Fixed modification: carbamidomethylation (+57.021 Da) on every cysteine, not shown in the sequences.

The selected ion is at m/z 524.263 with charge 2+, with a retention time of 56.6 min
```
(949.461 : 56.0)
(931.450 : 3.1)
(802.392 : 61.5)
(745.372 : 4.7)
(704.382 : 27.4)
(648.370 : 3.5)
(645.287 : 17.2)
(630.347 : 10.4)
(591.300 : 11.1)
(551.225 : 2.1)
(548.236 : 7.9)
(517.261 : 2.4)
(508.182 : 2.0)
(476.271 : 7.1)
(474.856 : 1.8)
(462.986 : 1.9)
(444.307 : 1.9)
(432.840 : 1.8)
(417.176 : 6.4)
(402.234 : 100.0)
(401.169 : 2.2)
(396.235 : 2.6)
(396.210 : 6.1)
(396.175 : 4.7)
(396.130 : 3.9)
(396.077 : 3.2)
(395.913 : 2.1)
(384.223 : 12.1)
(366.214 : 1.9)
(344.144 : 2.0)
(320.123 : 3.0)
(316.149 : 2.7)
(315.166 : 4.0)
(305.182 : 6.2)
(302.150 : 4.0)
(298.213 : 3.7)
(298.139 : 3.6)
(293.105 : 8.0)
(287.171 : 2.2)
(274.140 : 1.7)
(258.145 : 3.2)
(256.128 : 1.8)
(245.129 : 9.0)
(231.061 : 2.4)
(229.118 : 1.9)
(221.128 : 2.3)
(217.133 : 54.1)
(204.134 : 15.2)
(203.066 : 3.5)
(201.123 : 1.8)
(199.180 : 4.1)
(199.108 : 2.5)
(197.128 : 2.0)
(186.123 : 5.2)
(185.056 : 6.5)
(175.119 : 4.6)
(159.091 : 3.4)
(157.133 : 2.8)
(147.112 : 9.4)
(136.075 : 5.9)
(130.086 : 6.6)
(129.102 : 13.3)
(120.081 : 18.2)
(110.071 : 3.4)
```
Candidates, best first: {"DDIIDSLEK": "good"}
Molecular formula: C44H74N10O19
Calculated mass: 1046.5132 Da
Matched intensity: 15%
Backbone bonds with an ion: 5 of 8
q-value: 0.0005
Residues whose order the peaks leave open: S6-E8
Assignments: 147.112 (y1), 476.271 (y4), 591.300 (y5), 704.382 (y6), 231.061 (b2), 344.144 (b3), 129.102 (y1-H2O), 130.086 (y1-NH3), 258.145 (y2-H2O), 203.066 (a2), 316.149 (a3)

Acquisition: Organism(s): Schistosoma mansoni. Recorded for this sample: material: esophageal fragment of adult worm; time: adult, 45 days after mouse infection. Proteolysis was carried out with trypsin. The experiment used Q Exactive HF as its mass spectrometer.